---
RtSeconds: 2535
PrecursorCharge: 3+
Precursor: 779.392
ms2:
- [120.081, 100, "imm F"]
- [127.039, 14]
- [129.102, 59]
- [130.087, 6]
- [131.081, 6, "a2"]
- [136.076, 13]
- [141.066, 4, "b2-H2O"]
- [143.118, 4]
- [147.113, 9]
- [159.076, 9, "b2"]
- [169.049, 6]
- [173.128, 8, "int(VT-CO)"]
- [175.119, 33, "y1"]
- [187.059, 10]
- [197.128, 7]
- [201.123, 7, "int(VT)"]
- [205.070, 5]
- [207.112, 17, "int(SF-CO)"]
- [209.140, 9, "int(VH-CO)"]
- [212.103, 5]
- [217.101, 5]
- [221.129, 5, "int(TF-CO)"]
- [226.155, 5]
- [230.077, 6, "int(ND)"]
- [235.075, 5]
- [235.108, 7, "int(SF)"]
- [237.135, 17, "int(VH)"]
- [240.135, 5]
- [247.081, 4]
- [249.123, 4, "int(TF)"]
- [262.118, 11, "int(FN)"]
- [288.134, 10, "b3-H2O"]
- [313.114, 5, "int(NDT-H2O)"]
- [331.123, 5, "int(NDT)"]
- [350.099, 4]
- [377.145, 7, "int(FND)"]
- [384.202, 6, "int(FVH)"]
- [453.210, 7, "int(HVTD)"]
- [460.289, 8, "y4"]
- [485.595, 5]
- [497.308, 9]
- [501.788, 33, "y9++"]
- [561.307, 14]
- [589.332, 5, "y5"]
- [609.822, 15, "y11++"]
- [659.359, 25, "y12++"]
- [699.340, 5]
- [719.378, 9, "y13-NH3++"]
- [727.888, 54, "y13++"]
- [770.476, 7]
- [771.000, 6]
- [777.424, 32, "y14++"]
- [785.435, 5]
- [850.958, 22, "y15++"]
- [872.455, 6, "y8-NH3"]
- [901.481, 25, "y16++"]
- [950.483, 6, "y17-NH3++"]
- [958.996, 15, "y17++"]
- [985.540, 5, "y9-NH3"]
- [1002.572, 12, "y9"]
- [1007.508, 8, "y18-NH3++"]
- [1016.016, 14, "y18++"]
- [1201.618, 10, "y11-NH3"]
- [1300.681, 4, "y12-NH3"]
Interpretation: ASFNDTFVHVTDLSGRETIAR, 0.99
Formula: C101H158N30O34
Theoretical neutral mass: 2335.1557 Da
Specificity: one end was not made by the enzyme

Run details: Proteins were digested with trypsin. Precursors were fragmented using HCD; instrument: Q Exactive.